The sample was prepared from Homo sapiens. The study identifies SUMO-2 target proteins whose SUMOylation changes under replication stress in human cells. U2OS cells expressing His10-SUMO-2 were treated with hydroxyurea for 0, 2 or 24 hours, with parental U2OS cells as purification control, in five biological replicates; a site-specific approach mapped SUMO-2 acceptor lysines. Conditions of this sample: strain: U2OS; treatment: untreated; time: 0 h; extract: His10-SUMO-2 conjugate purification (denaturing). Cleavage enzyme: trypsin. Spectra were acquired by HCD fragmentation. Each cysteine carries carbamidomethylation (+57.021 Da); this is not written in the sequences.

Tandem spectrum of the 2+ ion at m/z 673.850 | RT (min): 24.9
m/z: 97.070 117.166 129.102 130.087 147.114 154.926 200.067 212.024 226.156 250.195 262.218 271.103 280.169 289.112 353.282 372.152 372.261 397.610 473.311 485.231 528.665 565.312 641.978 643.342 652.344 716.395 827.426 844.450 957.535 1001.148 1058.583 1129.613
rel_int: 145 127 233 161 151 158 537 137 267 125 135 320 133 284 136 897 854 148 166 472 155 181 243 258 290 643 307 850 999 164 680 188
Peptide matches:
1. [Carbamyl]-SSATIQNETPKK [very strong, 99%]
Mods: carbamylation on the N-terminus | Monoisotopic mass: 1345.6838 Da | Bond coverage: 8 of 11 | From protein: Protein FAM76B (FAM76B, Q5HYJ3) | Residues: 207-218 | Residues whose order the peaks leave open: S1-S2, N7-E8, P10-K11
Peak labels:
129.102 y1-H2O
130.087 y1-NH3
147.114 y1
200.067 b2-H2O
226.156 int(PK)
271.103 b3-H2O
289.112 b3
372.152 b4-H2O
372.261 y3
473.311 y4
485.231 b5-H2O
565.312 y10(2+)
716.395 y6
827.426 y7-NH3
844.450 y7
957.535 y8
1058.583 y9
1129.613 y10